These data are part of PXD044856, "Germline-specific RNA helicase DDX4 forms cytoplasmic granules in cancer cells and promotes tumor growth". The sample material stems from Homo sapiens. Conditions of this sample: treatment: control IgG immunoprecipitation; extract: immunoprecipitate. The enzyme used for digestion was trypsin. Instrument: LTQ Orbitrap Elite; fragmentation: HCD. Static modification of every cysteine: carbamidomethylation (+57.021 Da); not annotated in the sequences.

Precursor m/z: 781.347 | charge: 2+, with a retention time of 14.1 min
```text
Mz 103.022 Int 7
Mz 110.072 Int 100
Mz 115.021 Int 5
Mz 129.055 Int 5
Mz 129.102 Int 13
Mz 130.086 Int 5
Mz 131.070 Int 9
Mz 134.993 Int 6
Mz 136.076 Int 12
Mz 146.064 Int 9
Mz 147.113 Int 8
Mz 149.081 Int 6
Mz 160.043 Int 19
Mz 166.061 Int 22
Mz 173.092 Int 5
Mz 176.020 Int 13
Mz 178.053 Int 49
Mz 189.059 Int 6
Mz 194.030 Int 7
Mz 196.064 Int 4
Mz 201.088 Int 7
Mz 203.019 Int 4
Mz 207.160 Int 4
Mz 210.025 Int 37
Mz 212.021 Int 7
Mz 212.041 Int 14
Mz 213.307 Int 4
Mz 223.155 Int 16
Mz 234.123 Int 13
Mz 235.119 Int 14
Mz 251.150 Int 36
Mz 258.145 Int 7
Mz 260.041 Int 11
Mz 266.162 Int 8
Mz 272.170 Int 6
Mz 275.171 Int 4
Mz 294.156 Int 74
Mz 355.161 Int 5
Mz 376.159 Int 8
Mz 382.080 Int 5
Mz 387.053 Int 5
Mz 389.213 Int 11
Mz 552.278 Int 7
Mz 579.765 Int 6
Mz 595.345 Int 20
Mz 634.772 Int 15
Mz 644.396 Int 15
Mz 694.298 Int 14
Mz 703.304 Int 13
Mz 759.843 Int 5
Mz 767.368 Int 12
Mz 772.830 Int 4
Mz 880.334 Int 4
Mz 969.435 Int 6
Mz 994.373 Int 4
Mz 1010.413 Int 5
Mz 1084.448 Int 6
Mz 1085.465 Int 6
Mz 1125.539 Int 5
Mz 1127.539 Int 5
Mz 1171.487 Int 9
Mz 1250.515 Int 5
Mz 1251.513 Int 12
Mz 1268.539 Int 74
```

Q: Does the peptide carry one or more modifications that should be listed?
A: Yes. Reportable: carbamylation on the N-terminus.

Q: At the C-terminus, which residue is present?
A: The residue is lysine (K).

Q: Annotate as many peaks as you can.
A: y1 147.113; y2 275.171; y3 389.213; y4 552.278; y6 767.368; y8 969.435; y9 1084.448; y10 1171.487; y11 1268.539; y11^2+ 634.772; y12^2+ 703.304; b2 294.156; b9 1010.413; y1-NH3 130.086; y2-NH3 258.145; y11-H2O 1250.515; y11-NH3 1251.513; y12-H2O^2+ 694.298; a1 129.102; a2 266.162; precursor-NH3^2+ 772.830; internal HP 235.119; Imm-H 110.072; Imm-Y 136.076

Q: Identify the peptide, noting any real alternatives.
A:
#1 [+43.0058]-IHPSDSDTNYNQK, 0.85
#2 another sequence or form, 0.15

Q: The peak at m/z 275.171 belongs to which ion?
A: m/z 275.171 corresponds to y2, i.e. the last 2 residues (QK), charge 1+.

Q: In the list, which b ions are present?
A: b2 and b9.